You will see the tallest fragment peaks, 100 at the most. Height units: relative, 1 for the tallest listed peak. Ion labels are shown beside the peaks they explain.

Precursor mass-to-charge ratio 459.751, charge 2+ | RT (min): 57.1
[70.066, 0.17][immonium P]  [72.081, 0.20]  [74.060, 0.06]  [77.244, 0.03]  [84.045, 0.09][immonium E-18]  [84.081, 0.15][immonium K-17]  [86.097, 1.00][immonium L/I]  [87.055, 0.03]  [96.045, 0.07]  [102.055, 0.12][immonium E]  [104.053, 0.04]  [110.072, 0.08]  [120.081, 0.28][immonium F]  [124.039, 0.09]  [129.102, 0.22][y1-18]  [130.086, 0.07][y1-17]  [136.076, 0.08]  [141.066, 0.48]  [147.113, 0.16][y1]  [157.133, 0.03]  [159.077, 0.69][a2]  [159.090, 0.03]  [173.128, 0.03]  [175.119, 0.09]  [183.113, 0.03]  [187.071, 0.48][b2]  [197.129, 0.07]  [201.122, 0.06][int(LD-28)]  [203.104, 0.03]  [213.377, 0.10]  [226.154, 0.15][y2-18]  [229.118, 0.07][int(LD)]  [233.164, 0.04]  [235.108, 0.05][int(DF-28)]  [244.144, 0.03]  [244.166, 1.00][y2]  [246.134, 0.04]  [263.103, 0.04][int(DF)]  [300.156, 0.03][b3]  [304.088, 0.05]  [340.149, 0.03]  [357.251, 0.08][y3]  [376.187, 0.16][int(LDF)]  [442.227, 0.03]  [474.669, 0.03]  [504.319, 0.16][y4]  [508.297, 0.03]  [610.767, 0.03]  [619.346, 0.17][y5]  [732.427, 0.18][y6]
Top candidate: GELDFLPK (likely, 70%); alternatively GEIDFLPK (unlikely, 25%)
These differ only by I and L, which have the same mass.
Observed mass: 917.487 Da

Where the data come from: The sample is from Maribacter sp. MAR_2009_72. Experimental condition: strain: MAR_2009_72 (DSM 29384); material: cells; medium: HaHa_100V with 0.3 g/L casamino acids; treatment: galactose; dose: 2 g/L; time: harvest at OD600 0.25. The sample was digested using trypsin. The mass spectrometer used was Q Exactive HF, with HCD as the fragmentation method.